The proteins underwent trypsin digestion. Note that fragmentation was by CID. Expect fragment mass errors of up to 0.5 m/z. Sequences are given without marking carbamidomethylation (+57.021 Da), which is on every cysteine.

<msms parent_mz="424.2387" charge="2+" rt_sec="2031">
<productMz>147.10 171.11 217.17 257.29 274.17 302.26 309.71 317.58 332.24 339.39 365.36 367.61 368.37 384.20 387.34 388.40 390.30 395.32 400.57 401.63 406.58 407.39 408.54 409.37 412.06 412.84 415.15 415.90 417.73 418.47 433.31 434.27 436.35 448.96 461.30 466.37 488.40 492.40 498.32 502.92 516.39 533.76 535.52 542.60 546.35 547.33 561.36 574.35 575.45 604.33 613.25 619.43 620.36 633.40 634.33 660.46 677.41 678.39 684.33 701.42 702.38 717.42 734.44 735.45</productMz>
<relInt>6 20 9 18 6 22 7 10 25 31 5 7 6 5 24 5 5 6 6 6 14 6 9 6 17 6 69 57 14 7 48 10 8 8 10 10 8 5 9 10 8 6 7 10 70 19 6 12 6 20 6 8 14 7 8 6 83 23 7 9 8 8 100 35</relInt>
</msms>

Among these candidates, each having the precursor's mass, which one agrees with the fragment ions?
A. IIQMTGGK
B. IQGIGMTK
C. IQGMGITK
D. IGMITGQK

D

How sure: 0.99
Peaks accounted for:
y(1)+ 147.10
b(2)+ 171.11
y(4)++ 217.17
y(2)-H2O+ 257.29
a(3)+ 274.17
b(3)+ 302.26
y(3)+ 332.24
y(6)++ 339.39
prec-H2O++ 415.15
y(4)+ 433.31
y(4)+ isotope 434.27
b(5)-H2O+ 498.32
b(5)+ 516.39
y(5)+ 546.35
y(5)+ isotope 547.33
y(6)-NH3+ 660.46
y(6)+ 677.41
y(6)+ isotope 678.39
b(7)-NH3+ 684.33
b(7)+ 701.42
y(7)-NH3+ 717.42
y(7)+ 734.44
y(7)+ isotope 735.45